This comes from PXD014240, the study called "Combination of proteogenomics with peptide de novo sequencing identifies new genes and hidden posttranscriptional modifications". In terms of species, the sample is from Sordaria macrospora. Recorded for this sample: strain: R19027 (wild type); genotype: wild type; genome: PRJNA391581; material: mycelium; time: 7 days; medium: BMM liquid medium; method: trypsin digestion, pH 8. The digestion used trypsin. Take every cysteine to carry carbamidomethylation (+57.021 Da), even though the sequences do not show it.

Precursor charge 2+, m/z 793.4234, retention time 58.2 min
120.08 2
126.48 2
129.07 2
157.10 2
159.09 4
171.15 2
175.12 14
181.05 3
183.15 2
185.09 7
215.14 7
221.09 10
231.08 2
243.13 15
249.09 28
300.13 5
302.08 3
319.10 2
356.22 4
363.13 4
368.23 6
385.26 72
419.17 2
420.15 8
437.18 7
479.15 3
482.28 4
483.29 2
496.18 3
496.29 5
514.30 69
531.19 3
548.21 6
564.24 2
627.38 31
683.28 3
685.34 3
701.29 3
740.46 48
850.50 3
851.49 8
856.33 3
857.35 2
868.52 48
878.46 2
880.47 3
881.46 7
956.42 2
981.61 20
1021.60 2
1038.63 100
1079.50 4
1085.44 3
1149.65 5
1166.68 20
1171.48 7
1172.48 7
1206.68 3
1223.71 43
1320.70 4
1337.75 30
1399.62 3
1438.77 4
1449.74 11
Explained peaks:
175.12: y(1)
185.09: b(2)-CH4SO
215.14: int IE-CO
221.09: a(2)
231.08: b(2)-H2O
243.13: int IE
249.09: b(2)
300.13: int NGQ
356.22: int LIE
363.13: b(3)
368.23: y(3)-NH3
385.26: y(3)
420.15: b(4)
496.29: y(4)-H2O
514.30: y(4)
531.19: b(5)-NH3
548.21: b(5)
627.38: y(5)
701.29: b(7)-NH3
740.46: y(6)
851.49: y(7)-NH3
868.52: y(7)
981.61: y(8)
1021.60: y(9)-NH3
1038.63: y(9)
1166.68: y(10)
1206.68: y(11)-NH3
1223.71: y(11)
1337.75: y(12)
Hits:
1. M[Oxidation]TNGQGLQLIEPLR	high
PTMs: oxidation on M1; Molecular formula: C67H116N20O22S; Bond coverage: 11 of 13; Protein match: GMP synthase [glutamine-hydrolyzing] (SMACR_09163, A0A8S8ZY63); Position in protein: 382-395; Species: Sordaria macrospora; Observed mass: 1584.832 Da; Stretches of unproven order: M1-T2, P12-L13